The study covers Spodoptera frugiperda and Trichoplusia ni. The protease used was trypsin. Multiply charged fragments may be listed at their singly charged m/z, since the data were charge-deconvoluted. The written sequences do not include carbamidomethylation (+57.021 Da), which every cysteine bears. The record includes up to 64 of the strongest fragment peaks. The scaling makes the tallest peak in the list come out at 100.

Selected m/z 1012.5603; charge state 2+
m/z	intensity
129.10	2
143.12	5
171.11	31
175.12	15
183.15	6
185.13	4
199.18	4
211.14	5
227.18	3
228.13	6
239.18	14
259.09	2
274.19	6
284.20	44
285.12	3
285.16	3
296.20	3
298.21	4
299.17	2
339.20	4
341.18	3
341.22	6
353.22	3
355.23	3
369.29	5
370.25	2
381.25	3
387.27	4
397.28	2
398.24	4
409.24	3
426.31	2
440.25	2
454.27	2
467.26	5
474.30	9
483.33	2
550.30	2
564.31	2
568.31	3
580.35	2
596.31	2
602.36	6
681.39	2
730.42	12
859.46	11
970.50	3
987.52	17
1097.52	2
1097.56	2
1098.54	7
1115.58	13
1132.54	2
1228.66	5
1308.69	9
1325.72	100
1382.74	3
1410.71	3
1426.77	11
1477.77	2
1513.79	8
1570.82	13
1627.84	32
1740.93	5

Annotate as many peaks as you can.
ion	m/z
y1	175.12
y2	274.19
y3	387.27
y4	474.30
y5	602.36
y6	730.42
y7	859.46
y8	987.52
y9	1115.58
y10	1228.66
y11	1325.72
y12	1426.77
y13	1513.79
y14	1570.82
y15	1627.84
y16	1740.93
b2	171.11
b3	284.20
b4	397.28
y3-NH3	370.25
y8-NH3	970.50
y9-H2O	1097.56
y11-NH3	1308.69
b7-H2O	580.35
b8-H2O	681.39
a2	143.12
a4	369.29
internal PL-CO	183.15
internal AL	185.13
internal LL-CO	199.18
internal PL	211.14
internal LL	227.18
internal LGG	228.13
internal ALL	298.21
internal PLQ	339.20
internal LLGG	341.22
internal ALLG	355.23
internal TPLQ	440.25
internal PLQQ	467.26
internal PLQQE	596.31

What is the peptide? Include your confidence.
VALLGGSTPLQQEQQSLVR
How sure: confident, 99%

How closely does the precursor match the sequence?
Computed m/z 1012.5604, giving -0.1 ppm error.

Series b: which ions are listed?
b2, b3 and b4.